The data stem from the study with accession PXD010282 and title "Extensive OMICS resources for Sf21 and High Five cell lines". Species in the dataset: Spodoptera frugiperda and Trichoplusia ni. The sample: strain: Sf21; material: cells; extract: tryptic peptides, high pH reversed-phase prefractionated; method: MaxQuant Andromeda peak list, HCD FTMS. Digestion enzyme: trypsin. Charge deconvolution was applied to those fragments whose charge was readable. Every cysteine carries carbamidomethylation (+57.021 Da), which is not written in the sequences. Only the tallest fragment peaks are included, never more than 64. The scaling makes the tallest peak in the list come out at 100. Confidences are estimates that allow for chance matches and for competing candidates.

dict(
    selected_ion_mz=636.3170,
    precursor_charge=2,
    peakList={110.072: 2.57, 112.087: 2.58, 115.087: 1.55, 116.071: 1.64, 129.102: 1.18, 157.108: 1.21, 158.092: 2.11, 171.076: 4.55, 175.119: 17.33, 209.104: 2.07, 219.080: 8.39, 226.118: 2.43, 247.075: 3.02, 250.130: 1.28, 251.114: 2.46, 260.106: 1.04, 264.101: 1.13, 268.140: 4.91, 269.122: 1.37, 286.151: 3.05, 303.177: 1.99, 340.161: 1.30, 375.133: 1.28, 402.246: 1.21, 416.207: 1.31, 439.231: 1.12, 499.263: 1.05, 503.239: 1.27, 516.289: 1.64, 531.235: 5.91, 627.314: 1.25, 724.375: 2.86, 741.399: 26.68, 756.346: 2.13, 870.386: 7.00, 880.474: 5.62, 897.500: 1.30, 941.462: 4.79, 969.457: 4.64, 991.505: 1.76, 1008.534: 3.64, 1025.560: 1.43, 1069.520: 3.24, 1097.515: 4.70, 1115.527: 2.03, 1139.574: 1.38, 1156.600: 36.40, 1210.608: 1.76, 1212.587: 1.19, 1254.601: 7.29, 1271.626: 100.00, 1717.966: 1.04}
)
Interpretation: DMQRPQNVQR
Reliability: 99%
Elemental formula: C50H86N20O17S; Calculated mass: 1270.6201 Da; Precursor mass error: -0.5 ppm; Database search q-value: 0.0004; Precursor neutral mass: 1270.619 Da; Order not shown by the fragments: P5-Q6
Annotated peaks:
* 112.087 = imm. R-NH3
* 157.108 = y1-H2O
* 158.092 = y1-NH3
* 175.119 = y1
* 219.080 = a2
* 226.118 = internal PQ
* 247.075 = b2
* 260.106 = internal MQ
* 286.151 = y2-NH3
* 303.177 = y2
* 340.161 = internal PQN
* 375.133 = b3
* 402.246 = y3
* 416.207 = internal MQR
* 439.231 = internal PQNV
* 499.263 = y4-NH3
* 503.239 = a4
* 516.289 = y4
* 531.235 = b4
* 627.314 = precursor-H2O^2+
* 724.375 = y6-NH3
* 741.399 = y6
* 756.346 = b6
* 870.386 = b7
* 880.474 = y7-NH3
* 897.500 = y7
* 941.462 = a8
* 969.457 = b8
* 1008.534 = y8-NH3
* 1025.560 = y8
* 1069.520 = a9
* 1097.515 = b9
* 1139.574 = y9-NH3
* 1156.600 = y9
* 1271.626 = precursor